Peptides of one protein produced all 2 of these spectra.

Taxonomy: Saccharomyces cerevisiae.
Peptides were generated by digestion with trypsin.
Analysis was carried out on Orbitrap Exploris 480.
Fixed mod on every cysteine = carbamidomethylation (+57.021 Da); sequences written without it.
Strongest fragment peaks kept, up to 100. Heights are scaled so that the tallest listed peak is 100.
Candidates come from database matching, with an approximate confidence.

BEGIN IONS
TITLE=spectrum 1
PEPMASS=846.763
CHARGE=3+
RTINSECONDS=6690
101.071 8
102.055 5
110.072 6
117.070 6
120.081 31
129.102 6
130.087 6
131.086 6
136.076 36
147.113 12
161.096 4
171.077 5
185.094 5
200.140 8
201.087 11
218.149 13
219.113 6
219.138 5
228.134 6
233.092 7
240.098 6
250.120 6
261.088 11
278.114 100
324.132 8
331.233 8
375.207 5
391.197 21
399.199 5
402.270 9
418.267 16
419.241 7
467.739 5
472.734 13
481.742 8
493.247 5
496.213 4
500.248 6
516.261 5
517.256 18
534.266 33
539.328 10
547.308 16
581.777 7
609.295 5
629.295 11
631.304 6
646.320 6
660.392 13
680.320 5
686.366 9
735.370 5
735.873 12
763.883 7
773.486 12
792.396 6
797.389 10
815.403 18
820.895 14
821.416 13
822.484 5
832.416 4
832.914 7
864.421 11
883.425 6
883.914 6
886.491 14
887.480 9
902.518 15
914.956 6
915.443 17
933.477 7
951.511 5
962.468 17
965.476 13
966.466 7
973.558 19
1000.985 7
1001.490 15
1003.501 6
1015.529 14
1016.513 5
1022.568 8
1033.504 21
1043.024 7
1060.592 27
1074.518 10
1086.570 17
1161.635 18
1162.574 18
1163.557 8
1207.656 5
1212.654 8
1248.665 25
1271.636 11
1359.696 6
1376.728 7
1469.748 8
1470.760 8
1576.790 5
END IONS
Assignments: y1 at 147.113; y4 at 418.267; y5 at 547.308; y6 at 660.392; y7 at 773.486; y8 at 902.518; y9 at 973.558; y10 at 1060.592; y11 at 1161.635; y12 at 1248.665; y13 at 1376.728; y15 at 1576.790; b4 at 419.241; b5 at 534.266; b8 at 815.403; b9 at 962.468; b9^2 at 481.742; b10 at 1033.504; b10^2 at 517.256; b11 at 1162.574; b11^2 at 581.777; y1-18 at 129.102; y1-17 at 130.087; y13-17 at 1359.696; b5-18 at 516.261; b8-18 at 797.389; b8-18^2 at 399.199; b9-18^2 at 472.734; b13-18^2 at 680.320; HAD internal at 324.132; PPSFA internal at 500.248; PPSFAE internal at 629.295; imm Q at 101.071; imm E at 102.055; imm H at 110.072; imm F at 120.081
Assignment: PIHADPPSFAEQSTSAEILETGIK
Confidence: 0.99

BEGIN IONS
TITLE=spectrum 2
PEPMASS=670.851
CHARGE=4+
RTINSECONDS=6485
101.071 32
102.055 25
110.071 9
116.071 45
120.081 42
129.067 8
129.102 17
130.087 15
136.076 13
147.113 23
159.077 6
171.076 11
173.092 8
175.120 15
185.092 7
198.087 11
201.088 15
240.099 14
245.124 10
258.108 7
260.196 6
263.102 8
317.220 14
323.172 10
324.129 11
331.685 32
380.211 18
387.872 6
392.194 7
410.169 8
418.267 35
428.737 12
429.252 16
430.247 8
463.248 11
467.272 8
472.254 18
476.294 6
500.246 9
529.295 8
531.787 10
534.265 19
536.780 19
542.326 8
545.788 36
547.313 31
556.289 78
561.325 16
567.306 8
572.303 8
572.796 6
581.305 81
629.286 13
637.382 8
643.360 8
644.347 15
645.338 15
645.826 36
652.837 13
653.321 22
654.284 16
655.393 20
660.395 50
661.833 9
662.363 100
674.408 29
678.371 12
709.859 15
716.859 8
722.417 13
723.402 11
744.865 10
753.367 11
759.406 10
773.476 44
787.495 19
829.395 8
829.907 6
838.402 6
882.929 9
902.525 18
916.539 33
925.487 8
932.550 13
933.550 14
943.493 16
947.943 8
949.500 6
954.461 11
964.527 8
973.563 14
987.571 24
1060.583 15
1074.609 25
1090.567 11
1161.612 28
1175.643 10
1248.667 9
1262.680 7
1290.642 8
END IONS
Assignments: y1 at 147.113; y2 at 260.196; y3 at 317.220; y4 at 418.267; y5 at 547.313; y6 at 660.395; y7 at 773.476; y8 at 916.539; y9 at 987.571; y10 at 1074.609; y11 at 1175.643; y12 at 1262.680; b4 at 476.294; b6 at 662.363; b6^2 at 331.685; b7 at 759.406; b7^2 at 380.211; b8^2 at 428.737; b9 at 943.493; b9^2 at 472.254; b10 at 1090.567; b10^2 at 545.788; b11 at 1161.612; b11^2 at 581.305; b11^3 at 387.872; b12 at 1290.642; b12^2 at 645.826; b13^2 at 709.859; b14^2 at 753.367; b17^2 at 882.929; b18^2 at 954.461; y1-18 at 129.102; y1-17 at 130.087; y5-18 at 529.295; y6-17 at 643.360; b6-18 at 644.347; b6-17 at 645.338; b6-17^2 at 323.172; b9-18 at 925.487; b9-18^2 at 463.248; b10-18^2 at 536.780; b11-18^2 at 572.303; b11-17^2 at 572.796; b14-17^2 at 744.865; b16-18^2 at 838.402; SA internal at 159.077; AE-28 internal at 173.092; PS internal at 185.092; AE internal at 201.088; EQ-18 internal at 240.099; EQ internal at 258.108; HAD internal at 324.129; PPSFA internal at 500.246; PIHAD internal at 534.265; imm Q at 101.071; imm E at 102.055; imm H at 110.071; imm F at 120.081
Assignment: KPIHADPPSFAEQSTSAE(+14.02)ILETGIK
Confidence: 0.90

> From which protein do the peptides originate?
ATP synthase subunit beta, mitochondrial (ATP2, P00830).

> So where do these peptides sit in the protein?
KPIHADPPSFAEQSTSAEILETGIK (148-172), PIHADPPSFAEQSTSAEILETGIK (149-172).

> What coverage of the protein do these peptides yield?
25 of 511 residues covered (5%).